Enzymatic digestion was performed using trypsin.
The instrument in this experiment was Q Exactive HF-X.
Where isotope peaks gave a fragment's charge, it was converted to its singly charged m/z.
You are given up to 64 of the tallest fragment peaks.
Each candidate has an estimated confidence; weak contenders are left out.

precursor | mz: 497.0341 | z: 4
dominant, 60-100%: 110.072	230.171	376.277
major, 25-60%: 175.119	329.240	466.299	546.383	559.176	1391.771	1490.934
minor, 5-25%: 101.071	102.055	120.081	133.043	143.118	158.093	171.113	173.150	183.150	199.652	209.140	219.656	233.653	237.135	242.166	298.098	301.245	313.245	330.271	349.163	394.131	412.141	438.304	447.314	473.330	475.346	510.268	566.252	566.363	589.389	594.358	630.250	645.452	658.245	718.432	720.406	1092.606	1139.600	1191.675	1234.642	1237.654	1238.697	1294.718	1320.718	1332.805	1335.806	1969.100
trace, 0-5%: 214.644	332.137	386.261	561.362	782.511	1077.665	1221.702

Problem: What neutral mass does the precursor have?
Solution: Taking the proton mass 1.00728 off the m/z and then multiplying by 4 gives 1984.107 Da.

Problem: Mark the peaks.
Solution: 175.12 is y1 +R; 510.27 is y4 +STF; 720.41 is y6 +PL; 1077.67 is y7 +K[TMT6plex]; 1294.72 is y9 +GC[Carbamidomethyl]; 1391.77 is y10 +P; 329.24 is b1 +[TMT6plex]-V; 466.30 is b2 +H; 233.65 is b2^2; 594.36 is b3 +Q; 158.09 is y1-17; 301.25 is a1; 438.30 is a2; 566.36 is a3; 101.07 is imm. Q; 110.07 is imm. H; 120.08 is imm. F; 133.04 is imm. C(cam); 230.17 is whole tag

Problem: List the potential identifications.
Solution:
#1 [TMT6plex]-VHQPGC[Carbamidomethyl]K[TMT6plex]PLSTFR - very strong, 99%

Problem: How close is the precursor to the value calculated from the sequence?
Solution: The calculated m/z equals 497.0343; accordingly, the error equals -0.5 ppm.

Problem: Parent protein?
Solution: RNA-binding protein MEX3A (MEX3A, A1L020), residues 323 to 335.

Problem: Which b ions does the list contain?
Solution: b1, b2 and b3.

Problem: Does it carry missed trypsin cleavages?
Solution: None were missed.